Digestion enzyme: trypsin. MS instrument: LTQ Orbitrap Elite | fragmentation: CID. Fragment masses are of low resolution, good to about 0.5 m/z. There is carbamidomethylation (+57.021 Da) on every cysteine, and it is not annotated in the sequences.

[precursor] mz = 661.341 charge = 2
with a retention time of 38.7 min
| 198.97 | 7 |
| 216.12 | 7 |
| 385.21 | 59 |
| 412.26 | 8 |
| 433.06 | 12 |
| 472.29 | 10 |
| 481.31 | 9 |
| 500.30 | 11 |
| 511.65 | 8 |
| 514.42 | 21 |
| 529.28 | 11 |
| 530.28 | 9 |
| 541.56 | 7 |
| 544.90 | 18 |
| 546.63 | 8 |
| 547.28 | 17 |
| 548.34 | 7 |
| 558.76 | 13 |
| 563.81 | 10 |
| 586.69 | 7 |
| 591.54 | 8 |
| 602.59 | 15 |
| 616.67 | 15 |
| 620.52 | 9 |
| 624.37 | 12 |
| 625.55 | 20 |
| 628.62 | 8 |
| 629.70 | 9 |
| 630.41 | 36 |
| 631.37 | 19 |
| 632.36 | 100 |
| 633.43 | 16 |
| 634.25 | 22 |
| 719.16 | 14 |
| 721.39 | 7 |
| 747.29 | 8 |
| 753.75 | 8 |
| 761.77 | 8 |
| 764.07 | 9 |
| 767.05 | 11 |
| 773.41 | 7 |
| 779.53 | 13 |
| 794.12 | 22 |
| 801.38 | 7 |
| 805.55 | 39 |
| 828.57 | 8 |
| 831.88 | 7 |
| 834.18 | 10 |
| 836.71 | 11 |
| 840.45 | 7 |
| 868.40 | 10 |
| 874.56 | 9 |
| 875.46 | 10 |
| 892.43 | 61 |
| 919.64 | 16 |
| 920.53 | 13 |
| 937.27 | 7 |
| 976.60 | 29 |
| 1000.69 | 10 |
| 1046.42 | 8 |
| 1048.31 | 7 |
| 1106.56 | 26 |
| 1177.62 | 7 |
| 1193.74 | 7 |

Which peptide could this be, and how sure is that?
* QSTLSYQEPLR	confident, 99%

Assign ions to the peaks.
| m/z | ion |
|---|---|
| 385.21 | y(3) |
| 514.42 | y(4) |
| 805.55 | y(6) |
| 892.43 | y(7) |
| 1106.56 | y(9) |
| 1193.74 | y(10) |
| 216.12 | b(2) |
| 937.27 | b(8) |
| 624.37 | y(5)-H2O |
| 198.97 | b(2)-NH3 |
| 412.26 | b(4)-H2O |
| 500.30 | b(5)-NH3 |

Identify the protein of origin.
Coagulation factor XIII B chain (F13B, P05160), residues 650 to 660.

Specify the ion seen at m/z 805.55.
The ion at m/z 805.55 is y(6), corresponding to the last 6 residues (YQEPLR), charge 1+.